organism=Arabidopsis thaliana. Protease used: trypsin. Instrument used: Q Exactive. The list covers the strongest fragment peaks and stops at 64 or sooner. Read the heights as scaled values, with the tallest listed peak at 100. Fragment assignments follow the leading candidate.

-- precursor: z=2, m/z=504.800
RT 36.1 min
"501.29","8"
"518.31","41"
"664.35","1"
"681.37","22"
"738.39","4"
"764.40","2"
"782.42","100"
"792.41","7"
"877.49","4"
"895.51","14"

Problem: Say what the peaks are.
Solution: 501.29: y4-NH3; 518.31: y4; 664.35: y5-NH3; 681.37: y5; 764.40: y6-H2O; 782.42: y6; 877.49: y7-H2O; 895.51: y7

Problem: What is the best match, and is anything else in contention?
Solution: LLTYPFVR
Confidence in the match: almost certain
Competing matches: nothing close

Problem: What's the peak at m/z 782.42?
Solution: The peak at m/z 782.42 is the ion y6, which here means the last 6 residues (TYPFVR), charge 1+.